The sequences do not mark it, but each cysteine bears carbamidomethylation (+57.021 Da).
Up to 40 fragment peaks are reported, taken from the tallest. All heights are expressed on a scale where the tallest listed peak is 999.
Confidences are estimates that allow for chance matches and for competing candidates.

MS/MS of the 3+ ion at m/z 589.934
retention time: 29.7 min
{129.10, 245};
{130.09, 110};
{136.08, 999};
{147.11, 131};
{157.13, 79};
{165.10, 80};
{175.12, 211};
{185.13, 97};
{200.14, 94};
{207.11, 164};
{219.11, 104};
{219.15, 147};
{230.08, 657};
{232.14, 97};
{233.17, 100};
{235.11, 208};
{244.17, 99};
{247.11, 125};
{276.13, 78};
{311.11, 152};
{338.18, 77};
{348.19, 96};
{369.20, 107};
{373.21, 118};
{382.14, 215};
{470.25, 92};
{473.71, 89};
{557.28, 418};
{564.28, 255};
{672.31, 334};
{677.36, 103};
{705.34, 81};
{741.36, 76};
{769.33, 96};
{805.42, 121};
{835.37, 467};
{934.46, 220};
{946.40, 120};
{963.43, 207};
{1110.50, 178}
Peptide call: YM[+15.9949]AYLFQYDSTHGR
Match confidence: 99%
Close rivals: nothing close
Calculated monoisotopic mass: 1766.7723 Da
Cleavages seen: 11 of 13
Source protein: Glyceraldehyde-3-phosphate dehydrogenase (M513_04068, A0A085MD54)
Organism: Trichuris suis
Measured neutral mass: 1766.780 Da
Peak labels:
136.08 immonium Y
175.12 y1
207.11 internal AY-CO
232.14 y2
235.11 internal AY
247.11 b2-CH4SO
311.11 b2
348.19 internal AYL
369.20 y3
382.14 b3
470.25 y4
473.71 y8-NH3++
557.28 y5
672.31 y6
741.36 b6-CH4SO
835.37 y7
946.40 y8-NH3
963.43 y8
1110.50 y9

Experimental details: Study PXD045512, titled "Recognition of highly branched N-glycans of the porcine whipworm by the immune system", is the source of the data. The sample under study is from Trichuris suis. Proteolytic enzyme: trypsin. Run on Q Exactive.